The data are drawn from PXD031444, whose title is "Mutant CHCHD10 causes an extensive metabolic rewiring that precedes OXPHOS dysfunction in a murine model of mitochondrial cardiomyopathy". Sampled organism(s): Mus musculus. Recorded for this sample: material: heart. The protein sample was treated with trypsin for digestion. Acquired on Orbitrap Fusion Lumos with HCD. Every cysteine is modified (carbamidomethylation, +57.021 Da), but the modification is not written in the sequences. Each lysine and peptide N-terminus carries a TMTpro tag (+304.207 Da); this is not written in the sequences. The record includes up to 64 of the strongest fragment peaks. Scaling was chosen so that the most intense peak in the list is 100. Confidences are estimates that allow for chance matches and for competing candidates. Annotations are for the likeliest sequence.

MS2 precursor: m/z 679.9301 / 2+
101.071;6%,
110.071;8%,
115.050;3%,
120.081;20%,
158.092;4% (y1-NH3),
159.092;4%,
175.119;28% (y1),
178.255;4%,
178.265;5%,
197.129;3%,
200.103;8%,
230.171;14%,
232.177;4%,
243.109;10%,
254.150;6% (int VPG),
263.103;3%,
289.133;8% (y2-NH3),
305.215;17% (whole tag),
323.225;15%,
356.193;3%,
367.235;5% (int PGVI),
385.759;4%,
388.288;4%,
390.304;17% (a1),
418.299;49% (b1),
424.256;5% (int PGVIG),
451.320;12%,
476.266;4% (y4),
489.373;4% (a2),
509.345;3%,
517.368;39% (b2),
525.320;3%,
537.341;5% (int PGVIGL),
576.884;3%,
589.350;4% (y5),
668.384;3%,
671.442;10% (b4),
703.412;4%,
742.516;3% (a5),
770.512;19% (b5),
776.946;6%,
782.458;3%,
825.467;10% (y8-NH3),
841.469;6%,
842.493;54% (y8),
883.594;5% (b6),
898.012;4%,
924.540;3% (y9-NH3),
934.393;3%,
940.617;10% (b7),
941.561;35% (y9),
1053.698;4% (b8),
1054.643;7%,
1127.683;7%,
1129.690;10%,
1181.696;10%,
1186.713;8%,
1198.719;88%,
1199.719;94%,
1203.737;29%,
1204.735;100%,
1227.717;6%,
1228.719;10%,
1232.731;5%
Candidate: IVPGVIGLMR (prob. 99%)
PTMs: only the fixed ones | Formula: C56[13C]7H112N14[15N]2O14S | Mass error: +1.2 ppm | Bond coverage: 8 of 9 | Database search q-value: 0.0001 | From protein: Titin (Ttn, A2ASS6) | Protein's organism: Mus musculus | Measured neutral mass: 1357.846 Da | Residues the ladder does not order: P3-G4